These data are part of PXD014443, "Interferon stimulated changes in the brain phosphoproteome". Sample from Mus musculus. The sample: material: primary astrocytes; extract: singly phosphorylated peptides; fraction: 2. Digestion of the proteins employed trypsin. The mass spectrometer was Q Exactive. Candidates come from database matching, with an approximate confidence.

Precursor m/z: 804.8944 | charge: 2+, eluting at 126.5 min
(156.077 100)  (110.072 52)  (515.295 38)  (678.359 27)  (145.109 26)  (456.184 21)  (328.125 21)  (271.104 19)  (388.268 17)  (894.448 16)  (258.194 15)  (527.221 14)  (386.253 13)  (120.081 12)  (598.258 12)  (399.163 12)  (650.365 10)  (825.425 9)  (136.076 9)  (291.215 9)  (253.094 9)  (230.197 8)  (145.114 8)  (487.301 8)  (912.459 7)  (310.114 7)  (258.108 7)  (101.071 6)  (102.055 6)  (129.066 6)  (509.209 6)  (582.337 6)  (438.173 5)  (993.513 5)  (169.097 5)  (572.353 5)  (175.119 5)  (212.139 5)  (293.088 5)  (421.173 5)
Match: (itraq4)-LQEYFSVAAGAGDH
Estimated confidence: almost certain, 99%
PTMs: an iTRAQ 4-plex tag on the N-terminus
Explained intensity: 89%
Observed mass: 1607.774 Da
Order taken from the database: none
Fragment annotation:
* 156.08 = y1
* 271.10 = y2
* 328.13 = y3
* 399.16 = y4
* 456.18 = y5
* 527.22 = y6
* 598.26 = y7
* 258.19 = b1
* 386.25 = b2
* 515.30 = b3
* 678.36 = b4
* 825.43 = b5
* 912.46 = b6
* 253.09 = y2-H2O
* 310.11 = y3-H2O
* 438.17 = y5-H2O
* 509.21 = y6-H2O
* 894.45 = b6-H2O
* 993.51 = b7-H2O
* 230.20 = a1
* 487.30 = a3
* 650.37 = a4
* 129.07 = internal AG
* 258.11 = internal QE
* 421.17 = internal QEY
* 101.07 = imm Q
* 102.06 = imm E
* 110.07 = imm H
* 120.08 = imm F
* 136.08 = imm Y
* 145.11 = tag ion